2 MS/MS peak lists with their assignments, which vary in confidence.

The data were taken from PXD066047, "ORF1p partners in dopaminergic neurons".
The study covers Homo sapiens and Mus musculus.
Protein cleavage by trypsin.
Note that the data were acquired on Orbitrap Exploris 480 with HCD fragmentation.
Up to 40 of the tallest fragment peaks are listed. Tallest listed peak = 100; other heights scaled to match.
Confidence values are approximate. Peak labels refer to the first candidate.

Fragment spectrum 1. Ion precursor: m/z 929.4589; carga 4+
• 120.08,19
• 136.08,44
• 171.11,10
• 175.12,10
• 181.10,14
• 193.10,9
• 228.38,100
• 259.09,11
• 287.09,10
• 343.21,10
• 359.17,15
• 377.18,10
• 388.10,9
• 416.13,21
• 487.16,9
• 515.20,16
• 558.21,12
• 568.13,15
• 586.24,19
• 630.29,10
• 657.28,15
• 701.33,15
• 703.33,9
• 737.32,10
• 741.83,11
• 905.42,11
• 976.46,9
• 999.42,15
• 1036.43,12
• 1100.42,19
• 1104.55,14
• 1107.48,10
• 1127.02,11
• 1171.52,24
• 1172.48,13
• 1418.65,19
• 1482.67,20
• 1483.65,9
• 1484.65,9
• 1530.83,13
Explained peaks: 175.12 is y1 | 737.32 is y6 | 1100.42 is y9 | 586.24 is y10 2+ | 1482.67 is y13 | 741.83 is y13 2+ | 377.18 is b3 | 1530.83 is b15 | 1036.43 is y9-CH4SO | 1107.48 is y10-CH4SO | 1418.65 is y13-CH4SO | 359.17 is b3-H2O | 120.08 is immonium F | 136.08 is immonium Y
Top candidate: FTQAGSEVSALLGRIPSAVGYQPTLATDM[+15.9949]GTM[+15.9949]QER
Confidence: 0.60
Lower-ranked matches: none in contention

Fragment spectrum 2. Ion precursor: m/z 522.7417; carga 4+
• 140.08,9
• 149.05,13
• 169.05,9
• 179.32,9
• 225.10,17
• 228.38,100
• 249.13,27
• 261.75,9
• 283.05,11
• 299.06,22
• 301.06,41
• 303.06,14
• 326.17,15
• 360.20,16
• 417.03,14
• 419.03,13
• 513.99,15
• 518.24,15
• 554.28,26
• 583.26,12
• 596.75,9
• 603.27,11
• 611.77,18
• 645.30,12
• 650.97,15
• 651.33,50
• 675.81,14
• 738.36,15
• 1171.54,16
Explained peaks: 360.20 is y3 | 249.13 is y4 2+ | 554.28 is y5 | 651.33 is y6 | 326.17 is y6 2+ | 738.36 is y7 | 650.97 is y20 3+ | 225.10 is b2 | 583.26 is b12 2+ | 611.77 is b13 2+ | 518.24 is prec-H2O 4+
Top candidate: HSSGRGQHSSGSGQSPGHGQR
Confidence: 0.90
Lower-ranked matches: none in contention